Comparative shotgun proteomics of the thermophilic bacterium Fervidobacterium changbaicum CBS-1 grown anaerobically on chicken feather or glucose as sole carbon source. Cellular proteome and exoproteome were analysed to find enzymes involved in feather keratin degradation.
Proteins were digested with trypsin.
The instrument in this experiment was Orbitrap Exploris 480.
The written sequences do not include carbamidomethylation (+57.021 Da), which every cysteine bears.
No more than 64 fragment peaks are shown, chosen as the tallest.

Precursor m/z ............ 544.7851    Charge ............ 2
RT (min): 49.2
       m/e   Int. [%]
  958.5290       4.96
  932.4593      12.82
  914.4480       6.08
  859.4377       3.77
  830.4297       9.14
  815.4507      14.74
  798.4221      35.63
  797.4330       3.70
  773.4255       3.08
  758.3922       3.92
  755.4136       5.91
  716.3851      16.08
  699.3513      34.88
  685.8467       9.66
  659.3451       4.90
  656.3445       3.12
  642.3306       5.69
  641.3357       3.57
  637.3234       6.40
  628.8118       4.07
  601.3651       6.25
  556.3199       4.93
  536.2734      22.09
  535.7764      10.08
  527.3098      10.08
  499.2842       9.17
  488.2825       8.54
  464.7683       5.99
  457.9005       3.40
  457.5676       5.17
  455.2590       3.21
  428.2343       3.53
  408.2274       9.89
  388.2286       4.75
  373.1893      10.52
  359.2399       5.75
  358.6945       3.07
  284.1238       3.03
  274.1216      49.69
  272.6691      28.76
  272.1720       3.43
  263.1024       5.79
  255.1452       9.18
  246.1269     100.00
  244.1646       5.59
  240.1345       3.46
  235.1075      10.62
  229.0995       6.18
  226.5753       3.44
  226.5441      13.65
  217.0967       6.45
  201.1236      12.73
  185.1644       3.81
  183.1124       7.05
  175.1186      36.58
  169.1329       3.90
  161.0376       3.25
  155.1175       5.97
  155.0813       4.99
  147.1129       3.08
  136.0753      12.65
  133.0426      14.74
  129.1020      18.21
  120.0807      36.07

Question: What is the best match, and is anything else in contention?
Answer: CLVGDVNRR
Estimated confidence: 0.98

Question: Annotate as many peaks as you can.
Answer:
133.0426 a(1)+
175.1186 y(1)+
246.1269 a(2)+
272.6691 y(4)++
274.1216 b(2)+
358.6945 y(6)++
373.1893 b(3)+
408.2274 y(7)++
428.2343 y(3)-NH3+
464.7683 y(8)++
527.3098 y(4)-NH3+
535.7764 p-H2O++
536.2734 p-NH3++
642.3306 y(5)-NH3+
699.3513 y(6)-NH3+
716.3851 y(6)+
797.4330 y(7)-H2O+
798.4221 y(7)-NH3+
815.4507 y(7)+
914.4480 b(8)+

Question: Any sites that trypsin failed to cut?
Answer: It contains 1, located after R8.

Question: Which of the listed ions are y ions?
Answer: y1, y4, y6, y7 and y8.

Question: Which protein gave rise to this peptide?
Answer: NADH-quinone oxidoreductase subunit NuoF (CBS1_03025, A0ABX5QR58), residues 345 to 353.

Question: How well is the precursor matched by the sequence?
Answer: Taking 544.7851 as the calculated m/z, the error equals 0.0 ppm.